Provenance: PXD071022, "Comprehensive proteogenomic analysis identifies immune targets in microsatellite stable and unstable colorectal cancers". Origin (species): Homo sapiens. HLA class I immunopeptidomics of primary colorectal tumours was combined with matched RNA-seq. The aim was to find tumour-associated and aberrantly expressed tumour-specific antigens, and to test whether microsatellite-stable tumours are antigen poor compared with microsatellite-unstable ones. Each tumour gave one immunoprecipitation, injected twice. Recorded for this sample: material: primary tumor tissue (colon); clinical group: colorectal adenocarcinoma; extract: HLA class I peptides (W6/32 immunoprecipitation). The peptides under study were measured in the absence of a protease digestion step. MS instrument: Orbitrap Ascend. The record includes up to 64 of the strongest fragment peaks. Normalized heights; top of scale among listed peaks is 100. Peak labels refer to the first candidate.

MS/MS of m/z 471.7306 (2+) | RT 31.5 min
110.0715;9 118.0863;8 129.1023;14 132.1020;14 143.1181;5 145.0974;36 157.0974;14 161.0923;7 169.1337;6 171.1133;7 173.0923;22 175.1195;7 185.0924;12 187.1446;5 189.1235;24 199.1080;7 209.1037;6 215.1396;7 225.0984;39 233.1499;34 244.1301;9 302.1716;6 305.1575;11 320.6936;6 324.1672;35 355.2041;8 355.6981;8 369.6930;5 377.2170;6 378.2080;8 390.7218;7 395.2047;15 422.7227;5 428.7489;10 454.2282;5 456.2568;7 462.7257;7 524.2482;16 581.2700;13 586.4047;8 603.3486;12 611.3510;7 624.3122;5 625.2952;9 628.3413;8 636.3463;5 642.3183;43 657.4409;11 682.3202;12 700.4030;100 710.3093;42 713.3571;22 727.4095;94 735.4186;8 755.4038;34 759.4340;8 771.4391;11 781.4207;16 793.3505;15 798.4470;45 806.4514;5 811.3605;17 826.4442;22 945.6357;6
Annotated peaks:
132.1020,y1
233.1499,y2
225.0984,b2
324.1672,b3
395.2047,b4
524.2482,b5
581.2700,b6
710.3093,b7
811.3605,b8
215.1396,y2-H2O
793.3505,b8-H2O
682.3202,a7
462.7257,p-H2O++
110.0715,imm(H)
Rank 1: SHVAEGETL, 99%
Calculated monoisotopic mass: 941.4454 Da | Intensity explained: 26% | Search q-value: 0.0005 | Species: Homo sapiens | Measured neutral mass: 941.447 Da | Stretches of unproven order: S1-H2